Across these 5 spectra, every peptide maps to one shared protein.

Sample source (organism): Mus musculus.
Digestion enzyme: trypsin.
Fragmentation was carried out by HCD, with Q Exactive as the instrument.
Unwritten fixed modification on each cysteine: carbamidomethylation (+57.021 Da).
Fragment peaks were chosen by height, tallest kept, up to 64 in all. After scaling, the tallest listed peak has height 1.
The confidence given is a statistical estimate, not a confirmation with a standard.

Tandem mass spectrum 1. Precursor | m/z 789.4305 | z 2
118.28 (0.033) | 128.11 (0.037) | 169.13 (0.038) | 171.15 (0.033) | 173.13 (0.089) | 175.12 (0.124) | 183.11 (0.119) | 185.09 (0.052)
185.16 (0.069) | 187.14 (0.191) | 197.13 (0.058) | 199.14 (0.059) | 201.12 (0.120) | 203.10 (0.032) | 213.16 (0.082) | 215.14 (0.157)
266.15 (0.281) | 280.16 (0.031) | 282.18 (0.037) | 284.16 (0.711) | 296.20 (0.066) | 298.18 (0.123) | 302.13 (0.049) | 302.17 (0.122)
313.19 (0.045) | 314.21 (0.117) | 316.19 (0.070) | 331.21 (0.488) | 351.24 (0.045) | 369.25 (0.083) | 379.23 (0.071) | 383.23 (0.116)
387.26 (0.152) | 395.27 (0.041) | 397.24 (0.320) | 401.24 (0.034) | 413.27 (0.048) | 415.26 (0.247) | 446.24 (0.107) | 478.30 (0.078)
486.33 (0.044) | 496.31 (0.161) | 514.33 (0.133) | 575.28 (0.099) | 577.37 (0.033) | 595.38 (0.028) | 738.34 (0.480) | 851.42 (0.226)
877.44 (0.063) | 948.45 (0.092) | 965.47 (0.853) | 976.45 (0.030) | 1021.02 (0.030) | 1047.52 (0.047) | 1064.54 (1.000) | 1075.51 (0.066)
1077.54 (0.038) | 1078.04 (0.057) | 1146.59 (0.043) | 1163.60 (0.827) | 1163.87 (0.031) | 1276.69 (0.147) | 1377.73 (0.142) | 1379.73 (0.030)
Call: VTTIVVNIYEDGVR (confidence 99%)
What each peak is: 175.12 y1; 331.21 y3; 446.24 y4; 575.28 y5; 738.34 y6; 851.42 y7; 965.47 y8; 1064.54 y9; 1163.60 y10; 1276.69 y11; 1377.73 y12; 201.12 b2; 302.17 b3; 415.26 b4; 514.33 b5; 948.45 y8-NH3; 1146.59 y10-NH3; 183.11 b2-H2O; 284.16 b3-H2O; 397.24 b4-H2O; 496.31 b5-H2O; 595.38 b6-H2O; 173.13 a2; 387.26 a4; 486.33 a5; 171.15 internal VV-CO; 185.09 internal TT-H2O; 185.16 internal IV-CO; 187.14 internal TI-CO; 197.13 internal TI-H2O; 199.14 internal VV; 203.10 internal TT; 213.16 internal IV; 215.14 internal TI; 296.20 internal TIV-H2O; 298.18 internal TTI-H2O; 313.19 internal VVN; 314.21 internal TIV; 316.19 internal TTI; 413.27 internal TIVV

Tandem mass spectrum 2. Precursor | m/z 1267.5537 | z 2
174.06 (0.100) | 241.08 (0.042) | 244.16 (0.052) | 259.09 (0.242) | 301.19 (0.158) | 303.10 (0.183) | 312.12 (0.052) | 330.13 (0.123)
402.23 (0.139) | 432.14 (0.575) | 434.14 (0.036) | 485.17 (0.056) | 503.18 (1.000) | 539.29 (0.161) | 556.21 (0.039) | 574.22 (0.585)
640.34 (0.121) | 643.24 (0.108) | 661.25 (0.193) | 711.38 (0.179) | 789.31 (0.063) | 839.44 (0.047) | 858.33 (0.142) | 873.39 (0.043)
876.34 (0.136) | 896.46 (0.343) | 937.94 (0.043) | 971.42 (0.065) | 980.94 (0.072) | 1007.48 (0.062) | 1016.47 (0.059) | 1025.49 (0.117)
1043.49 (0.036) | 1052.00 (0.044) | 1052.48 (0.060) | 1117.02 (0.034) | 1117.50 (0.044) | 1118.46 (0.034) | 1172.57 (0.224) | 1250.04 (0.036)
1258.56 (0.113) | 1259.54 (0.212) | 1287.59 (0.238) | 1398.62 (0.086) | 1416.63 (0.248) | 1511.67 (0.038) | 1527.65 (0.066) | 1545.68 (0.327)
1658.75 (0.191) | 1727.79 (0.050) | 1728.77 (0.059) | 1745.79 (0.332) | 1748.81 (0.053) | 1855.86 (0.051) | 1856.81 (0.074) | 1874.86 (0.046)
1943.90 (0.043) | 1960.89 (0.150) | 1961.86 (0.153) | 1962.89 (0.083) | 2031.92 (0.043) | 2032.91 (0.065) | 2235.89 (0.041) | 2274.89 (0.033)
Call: [Acetyl]-MEEAASQSLEEDFEGQATHTGPK (confidence 99%)
What each peak is: 244.16 y2; 301.19 y3; 402.23 y4; 539.29 y5; 640.34 y6; 711.38 y7; 839.44 y8; 896.46 y9; 1025.49 y10; 1172.57 y11; 1287.59 y12; 1416.63 y13; 1545.68 y14; 1658.75 y15; 1745.79 y16; 873.39 y16(2+); 1960.89 y18; 980.94 y18(2+); 2031.92 y19; 1016.47 y19(2+); 174.06 b1; 303.10 b2; 432.14 b3; 503.18 b4; 574.22 b5; 661.25 b6; 789.31 b7; 876.34 b8; 1118.46 b10; 1007.48 y10-H2O; 1398.62 y13-H2O; 1727.79 y16-H2O; 1728.77 y16-NH3; 1855.86 y17-H2O; 1856.81 y17-NH3; 485.17 b4-H2O; 556.21 b5-H2O; 643.24 b6-H2O; 858.33 b8-H2O; 971.42 b9-H2O; 241.08 internal EE-H2O; 259.09 internal EE; 312.12 internal EEA-H2O; 330.13 internal EEA

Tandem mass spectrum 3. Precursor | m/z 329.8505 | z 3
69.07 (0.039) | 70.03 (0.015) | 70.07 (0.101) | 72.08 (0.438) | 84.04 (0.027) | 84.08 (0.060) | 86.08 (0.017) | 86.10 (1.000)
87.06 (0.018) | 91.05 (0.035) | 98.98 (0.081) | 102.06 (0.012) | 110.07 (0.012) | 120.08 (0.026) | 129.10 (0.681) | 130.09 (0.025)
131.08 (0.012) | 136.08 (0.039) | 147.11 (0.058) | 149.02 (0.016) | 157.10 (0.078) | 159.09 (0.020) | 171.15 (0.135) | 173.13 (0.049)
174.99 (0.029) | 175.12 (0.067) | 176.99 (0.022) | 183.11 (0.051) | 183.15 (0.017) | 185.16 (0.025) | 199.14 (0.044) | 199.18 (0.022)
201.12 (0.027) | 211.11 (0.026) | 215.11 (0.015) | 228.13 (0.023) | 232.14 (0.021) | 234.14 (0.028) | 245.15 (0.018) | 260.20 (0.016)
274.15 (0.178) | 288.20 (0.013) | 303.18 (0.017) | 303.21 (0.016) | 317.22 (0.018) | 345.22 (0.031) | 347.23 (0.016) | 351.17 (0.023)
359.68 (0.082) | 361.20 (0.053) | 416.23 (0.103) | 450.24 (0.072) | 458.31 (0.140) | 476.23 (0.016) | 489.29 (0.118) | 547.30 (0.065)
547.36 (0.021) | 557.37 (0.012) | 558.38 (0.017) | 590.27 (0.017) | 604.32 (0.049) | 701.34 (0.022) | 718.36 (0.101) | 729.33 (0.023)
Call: GVINDWRK (confidence 99%)
What each peak is: 147.11 y1; 303.21 y2; 489.29 y3; 245.15 y3(2+); 604.32 y4; 718.36 y5; 359.68 y5(2+); 416.23 y6(2+); 157.10 b2; 130.09 y1-NH3; 701.34 y5-NH3; 351.17 y5-NH3(2+); 129.10 a2; 228.13 internal IN; 72.08 immonium V; 84.08 immonium K-NH3; 86.10 immonium L/I; 87.06 immonium N; 159.09 immonium W

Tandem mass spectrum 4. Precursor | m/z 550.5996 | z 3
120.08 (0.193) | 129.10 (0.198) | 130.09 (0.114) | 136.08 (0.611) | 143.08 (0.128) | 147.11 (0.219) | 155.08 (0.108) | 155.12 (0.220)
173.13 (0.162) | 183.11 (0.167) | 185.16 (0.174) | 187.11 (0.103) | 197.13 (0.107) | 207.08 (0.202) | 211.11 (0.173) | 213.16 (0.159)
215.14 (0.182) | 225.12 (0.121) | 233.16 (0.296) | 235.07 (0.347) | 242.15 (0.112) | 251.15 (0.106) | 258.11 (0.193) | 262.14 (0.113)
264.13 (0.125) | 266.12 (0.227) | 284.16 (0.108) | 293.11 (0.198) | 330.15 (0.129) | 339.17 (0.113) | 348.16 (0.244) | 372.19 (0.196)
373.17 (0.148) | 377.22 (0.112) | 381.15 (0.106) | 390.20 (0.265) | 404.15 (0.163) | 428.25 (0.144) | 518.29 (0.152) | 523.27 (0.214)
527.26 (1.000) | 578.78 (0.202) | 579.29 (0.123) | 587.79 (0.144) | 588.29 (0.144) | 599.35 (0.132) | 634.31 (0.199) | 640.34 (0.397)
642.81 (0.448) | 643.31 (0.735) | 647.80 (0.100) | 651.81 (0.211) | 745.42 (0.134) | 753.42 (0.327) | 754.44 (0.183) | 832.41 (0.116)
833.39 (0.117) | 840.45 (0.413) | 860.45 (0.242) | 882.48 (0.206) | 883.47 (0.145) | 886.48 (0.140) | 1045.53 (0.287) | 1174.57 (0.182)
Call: M[Oxidation]SIQEYELIHQDK (confidence 99%)
What each peak is: 147.11 y1; 262.14 y2; 390.20 y3; 527.26 y4; 264.13 y4(2+); 640.34 y5; 753.42 y6; 377.22 y6(2+); 1045.53 y8; 523.27 y8(2+); 1174.57 y9; 587.79 y9(2+); 651.81 y10(2+); 235.07 b2; 348.16 b3; 129.10 y1-H2O; 130.09 y1-NH3; 372.19 y3-H2O; 373.17 y3-NH3; 642.81 y10-H2O(2+); 643.31 y10-NH3(2+); 284.16 b3-CH4SO; 330.15 b3-H2O; 207.08 a2; 242.15 internal IQ; 251.15 internal IH; 258.11 internal QE; 266.12 internal HQ; 293.11 internal EY; 381.15 internal HQD; 136.08 immonium Y

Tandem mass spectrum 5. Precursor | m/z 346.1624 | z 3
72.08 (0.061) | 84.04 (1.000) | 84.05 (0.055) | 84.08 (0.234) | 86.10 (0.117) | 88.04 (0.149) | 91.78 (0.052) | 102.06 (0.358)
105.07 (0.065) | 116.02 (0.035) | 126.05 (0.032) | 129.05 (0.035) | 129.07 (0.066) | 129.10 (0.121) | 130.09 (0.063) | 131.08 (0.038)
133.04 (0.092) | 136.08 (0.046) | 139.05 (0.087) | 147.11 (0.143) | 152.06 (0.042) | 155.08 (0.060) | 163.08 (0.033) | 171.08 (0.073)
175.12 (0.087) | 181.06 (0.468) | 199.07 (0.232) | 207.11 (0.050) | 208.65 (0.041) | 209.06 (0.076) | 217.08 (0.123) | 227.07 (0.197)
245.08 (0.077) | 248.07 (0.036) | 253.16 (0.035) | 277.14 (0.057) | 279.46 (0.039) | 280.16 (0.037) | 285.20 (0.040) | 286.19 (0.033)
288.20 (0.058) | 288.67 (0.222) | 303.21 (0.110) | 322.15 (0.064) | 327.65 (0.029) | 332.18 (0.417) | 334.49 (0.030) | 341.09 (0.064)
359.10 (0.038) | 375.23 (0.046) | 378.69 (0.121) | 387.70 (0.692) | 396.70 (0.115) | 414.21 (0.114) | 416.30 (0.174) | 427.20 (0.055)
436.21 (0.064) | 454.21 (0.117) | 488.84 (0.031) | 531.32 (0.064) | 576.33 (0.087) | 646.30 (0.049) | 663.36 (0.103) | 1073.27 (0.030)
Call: EDESCLRK (confidence 99%)
What each peak is: 147.11 y1; 303.21 y2; 416.30 y3; 208.65 y3(2+); 576.33 y4; 288.67 y4(2+); 663.36 y5; 332.18 y5(2+); 396.70 y6(2+); 454.21 y7(2+); 245.08 b2; 129.10 y1-H2O; 130.09 y1-NH3; 285.20 y2-H2O; 286.19 y2-NH3; 280.16 y4-NH3(2+); 387.70 y6-H2O(2+); 227.07 b2-H2O; 102.06 a1; 217.08 a2; 248.07 internal SC; 84.04 immonium E-H2O; 84.08 immonium K-NH3; 86.10 immonium L/I; 88.04 immonium D; 133.04 immonium C(cam)

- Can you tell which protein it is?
  Phosducin (Pdc, Q9QW08).

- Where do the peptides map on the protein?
  MEEAASQSLEEDFEGQATHTGPK (1-23), GVINDWRK (24-31), MSIQEYELIHQDK (70-82), EDESCLRK (83-90), VTTIVVNIYEDGVR (131-144).

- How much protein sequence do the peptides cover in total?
  The covered part amounts to 66 of 244 residues (27%).